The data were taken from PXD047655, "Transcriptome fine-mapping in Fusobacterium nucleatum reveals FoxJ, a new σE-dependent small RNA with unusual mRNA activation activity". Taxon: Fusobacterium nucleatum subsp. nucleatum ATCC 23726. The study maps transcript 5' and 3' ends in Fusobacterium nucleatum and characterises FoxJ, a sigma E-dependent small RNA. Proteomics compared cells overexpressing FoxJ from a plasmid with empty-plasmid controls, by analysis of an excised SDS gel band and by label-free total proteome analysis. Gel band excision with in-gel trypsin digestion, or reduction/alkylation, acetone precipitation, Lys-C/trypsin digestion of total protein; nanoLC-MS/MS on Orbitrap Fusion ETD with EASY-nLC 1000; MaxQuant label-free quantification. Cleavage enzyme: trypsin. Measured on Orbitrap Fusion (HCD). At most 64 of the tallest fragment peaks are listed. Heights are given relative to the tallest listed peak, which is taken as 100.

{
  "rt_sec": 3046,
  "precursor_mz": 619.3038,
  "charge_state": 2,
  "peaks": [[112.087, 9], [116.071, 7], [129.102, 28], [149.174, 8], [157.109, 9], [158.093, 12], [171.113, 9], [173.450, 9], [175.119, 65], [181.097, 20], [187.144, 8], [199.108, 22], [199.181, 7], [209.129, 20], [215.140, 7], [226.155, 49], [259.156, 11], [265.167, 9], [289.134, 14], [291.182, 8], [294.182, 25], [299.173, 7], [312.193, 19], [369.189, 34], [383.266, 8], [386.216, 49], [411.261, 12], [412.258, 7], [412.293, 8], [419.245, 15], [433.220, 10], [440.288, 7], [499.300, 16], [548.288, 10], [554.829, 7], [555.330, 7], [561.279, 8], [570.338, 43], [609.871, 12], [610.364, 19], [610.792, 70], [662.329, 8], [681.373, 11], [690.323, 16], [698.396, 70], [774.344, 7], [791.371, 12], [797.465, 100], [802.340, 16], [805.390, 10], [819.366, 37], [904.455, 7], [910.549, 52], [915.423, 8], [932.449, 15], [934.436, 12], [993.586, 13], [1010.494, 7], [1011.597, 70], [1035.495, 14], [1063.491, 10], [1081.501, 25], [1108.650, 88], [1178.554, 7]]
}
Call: RFEQEELMR, very high, 99%
Modified residues: none | Chemical formula: C52H84N16O17S | Theoretical neutral mass: 1236.5921 Da | Precursor error: +0.8 ppm | Backbone bonds with an ion: 8 of 8 | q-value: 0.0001 | Taxon: Fusobacterium nucleatum | Neutral mass: 1236.593 Da | Residues whose order the peaks leave open: none
Explained peaks:
112.087 imm R-NH3
157.109 y1-H2O
158.093 y1-NH3
175.119 y1
289.134 y2-NH3
419.245 y3
433.220 b3
548.288 y4
561.279 b4
610.792 precursor-NH3^2
662.329 a5
690.323 b5
791.371 a6
802.340 b6-NH3
805.390 y6
819.366 b6
904.455 a7
915.423 b7-NH3
932.449 b7
934.436 y7
1035.495 a8
1063.491 b8
1081.501 y8
Probably co-isolated: KPTIVQAIPNR/2 at m/z 618.88, with b2 226.155, y3 386.216, b4 440.288, y4 499.300, y5 570.338, y6 698.396, y7 797.465, y8 910.549, y9 1011.597, y10 1108.650